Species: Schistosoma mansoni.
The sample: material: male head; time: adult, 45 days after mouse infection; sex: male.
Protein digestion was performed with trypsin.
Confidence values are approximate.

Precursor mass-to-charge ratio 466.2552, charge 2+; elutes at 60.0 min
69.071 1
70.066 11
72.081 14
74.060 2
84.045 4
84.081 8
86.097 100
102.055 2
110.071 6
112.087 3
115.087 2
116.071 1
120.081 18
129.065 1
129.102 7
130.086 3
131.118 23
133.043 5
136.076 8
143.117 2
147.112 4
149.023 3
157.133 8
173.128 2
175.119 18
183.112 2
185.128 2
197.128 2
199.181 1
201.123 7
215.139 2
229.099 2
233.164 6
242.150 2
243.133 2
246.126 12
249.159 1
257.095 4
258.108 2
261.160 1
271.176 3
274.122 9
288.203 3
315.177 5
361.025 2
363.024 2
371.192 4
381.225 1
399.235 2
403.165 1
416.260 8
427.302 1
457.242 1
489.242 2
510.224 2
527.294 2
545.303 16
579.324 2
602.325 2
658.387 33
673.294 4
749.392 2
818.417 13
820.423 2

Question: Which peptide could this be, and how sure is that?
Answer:
#1 LC[Carbamidomethyl]LEQIR | confident, 99%

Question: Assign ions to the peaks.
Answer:
- 175.119: y1
- 288.203: y2
- 416.260: y3
- 545.303: y4
- 658.387: y5
- 818.417: y6
- 274.122: b2
- 271.176: y2-NH3
- 399.235: y3-NH3
- 527.294: y4-H2O
- 246.126: a2
- 215.139: internal LE-CO
- 242.150: internal QI
- 243.133: internal LE
- 258.108: internal EQ
- 371.192: internal LEQ
- 403.165: internal C[Carbamidomethyl]LE
- 84.045: E-H2O immonium
- 86.097: L/I immonium
- 102.055: E immonium
- 112.087: R-NH3 immonium
- 133.043: C(cam) immonium

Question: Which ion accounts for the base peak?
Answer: Peak at m/z 86.097, assigned L/I immonium: the immonium ion of leucine or isoleucine.